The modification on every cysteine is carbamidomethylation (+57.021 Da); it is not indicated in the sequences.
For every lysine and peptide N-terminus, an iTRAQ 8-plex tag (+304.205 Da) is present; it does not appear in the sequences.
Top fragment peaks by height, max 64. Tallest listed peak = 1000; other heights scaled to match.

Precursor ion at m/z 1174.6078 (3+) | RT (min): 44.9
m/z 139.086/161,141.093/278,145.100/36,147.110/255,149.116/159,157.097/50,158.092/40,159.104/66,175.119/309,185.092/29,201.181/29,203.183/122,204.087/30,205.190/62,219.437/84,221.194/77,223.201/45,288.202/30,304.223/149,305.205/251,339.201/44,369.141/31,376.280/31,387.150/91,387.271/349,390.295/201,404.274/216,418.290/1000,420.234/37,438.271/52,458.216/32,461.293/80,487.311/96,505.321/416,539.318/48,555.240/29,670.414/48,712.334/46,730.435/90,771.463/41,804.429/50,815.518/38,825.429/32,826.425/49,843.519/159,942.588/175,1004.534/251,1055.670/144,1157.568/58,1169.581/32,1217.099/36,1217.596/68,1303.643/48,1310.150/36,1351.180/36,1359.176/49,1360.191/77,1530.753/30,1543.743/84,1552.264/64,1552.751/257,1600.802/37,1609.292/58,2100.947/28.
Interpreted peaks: 175.119 = y1, 288.202 = y2, 387.271 = y3, 1004.534 = y10, 1303.643 = y13, 1217.099 = y24²⁺, 1310.150 = y26²⁺, 1552.751 = y31²⁺, 418.290 = b1, 804.429 = b5, 158.092 = y1-NH3, 1351.180 = y27-NH3²⁺, 1543.743 = y31-H2O²⁺, 1609.292 = b30-NH3²⁺, 387.150 = internal PSSD, 1217.596 = y24²⁺ isotope
Interpretation: LPSSDVSVGTTVTP[+15.9949]TGWGRPSDSASGISDVLR
Estimated probability: 20%
Other candidates: LPSSDVSVGTTVTPTGW[+15.9949]GRPSDSASGISDVLR, probability 15%; anything else, probability 65%
These differ only in where the modification sits.

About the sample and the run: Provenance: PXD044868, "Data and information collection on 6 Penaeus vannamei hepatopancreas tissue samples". The sample was obtained from Penaeus vannamei. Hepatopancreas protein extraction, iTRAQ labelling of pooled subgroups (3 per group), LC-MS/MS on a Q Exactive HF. Experimental condition: material: hepatopancreas; treatment: white spot syndrome virus infection; time: 12 h post infection. Proteins were digested with trypsin. The instrument used was Q Exactive HF.